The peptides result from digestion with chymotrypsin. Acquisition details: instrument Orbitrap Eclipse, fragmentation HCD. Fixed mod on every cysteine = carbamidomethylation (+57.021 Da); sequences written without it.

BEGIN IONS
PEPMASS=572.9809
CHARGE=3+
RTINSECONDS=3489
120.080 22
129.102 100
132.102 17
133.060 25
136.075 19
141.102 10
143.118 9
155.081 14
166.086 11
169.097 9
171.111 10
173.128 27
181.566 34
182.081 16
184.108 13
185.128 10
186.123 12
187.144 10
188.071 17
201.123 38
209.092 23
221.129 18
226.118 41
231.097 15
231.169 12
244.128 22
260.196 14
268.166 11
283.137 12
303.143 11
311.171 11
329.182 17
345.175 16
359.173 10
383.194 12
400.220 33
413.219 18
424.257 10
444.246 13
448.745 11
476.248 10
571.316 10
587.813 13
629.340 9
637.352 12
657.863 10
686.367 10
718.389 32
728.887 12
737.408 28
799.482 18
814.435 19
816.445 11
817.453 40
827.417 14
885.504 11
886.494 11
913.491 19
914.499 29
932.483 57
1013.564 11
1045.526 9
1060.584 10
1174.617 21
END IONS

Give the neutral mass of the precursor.
Subtract 1.00728 from the m/z and multiply the result by 3: 1715.921 Da.

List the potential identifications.
DKTVVNKDVFRDPAL, high

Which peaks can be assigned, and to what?
132.102 is y1 | 571.316 is y5 | 718.389 is y6 | 817.453 is y7 | 932.483 is y8 | 1060.584 is y9 | 1174.617 is y10 | 587.813 is y10²⁺ | 637.352 is y11²⁺ | 737.408 is y13²⁺ | 244.128 is b2 | 345.175 is b3 | 444.246 is b4 | 329.182 is b6²⁺ | 185.128 is y2-H2O | 400.220 is y7-H2O²⁺ | 728.887 is y13-NH3²⁺ | 226.118 is b2-H2O | 120.080 is F immonium

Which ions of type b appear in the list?
b2, b3, b4 and b6.

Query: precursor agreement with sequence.
Theoretical m/z 572.9808; mass error +0.1 ppm.

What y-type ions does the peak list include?
y1, y5, y6, y7, y8, y9, y10, y11 and y13.